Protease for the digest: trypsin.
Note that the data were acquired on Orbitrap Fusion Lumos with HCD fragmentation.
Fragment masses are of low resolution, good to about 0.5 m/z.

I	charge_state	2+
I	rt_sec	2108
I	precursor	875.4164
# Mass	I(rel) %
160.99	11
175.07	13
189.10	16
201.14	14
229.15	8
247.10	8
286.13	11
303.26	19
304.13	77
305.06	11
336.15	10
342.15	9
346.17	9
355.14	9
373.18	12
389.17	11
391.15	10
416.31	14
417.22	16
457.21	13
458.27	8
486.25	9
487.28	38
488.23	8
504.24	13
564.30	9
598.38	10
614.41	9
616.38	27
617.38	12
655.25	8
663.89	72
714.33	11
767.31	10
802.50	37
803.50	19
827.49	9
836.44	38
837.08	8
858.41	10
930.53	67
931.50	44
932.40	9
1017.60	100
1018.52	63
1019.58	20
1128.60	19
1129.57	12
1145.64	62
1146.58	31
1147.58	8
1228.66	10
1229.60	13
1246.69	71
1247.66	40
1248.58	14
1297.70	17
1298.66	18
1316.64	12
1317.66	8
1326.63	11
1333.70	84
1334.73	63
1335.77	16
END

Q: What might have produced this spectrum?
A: GMDLSTQSGAWEALQR
Estimated confidence: very high, 99%
Not ruled out: nothing close

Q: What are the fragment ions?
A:
160.99: a(2)
175.07: y(1)
189.10: b(2)
286.13: b(3)-H2O
303.26: y(2)
304.13: b(3)
389.17: a(4)
416.31: y(3)
417.22: b(4)
486.25: b(5)-H2O
487.28: y(4)
488.23: y(4) isotope
504.24: b(5)
598.38: y(5)-H2O
616.38: y(5)
617.38: y(5) isotope
802.50: y(6)
803.50: y(6) isotope
930.53: y(8)
931.50: y(8) isotope
1017.60: y(9)
1018.52: y(9) isotope
1128.60: y(10)-NH3
1129.57: y(10)-NH3 isotope
1145.64: y(10)
1146.58: y(10) isotope
1228.66: y(11)-H2O
1229.60: y(11)-NH3
1246.69: y(11)
1247.66: y(11) isotope
1316.64: b(13)-H2O or y(12)-NH3
1333.70: y(12)
1334.73: y(12) isotope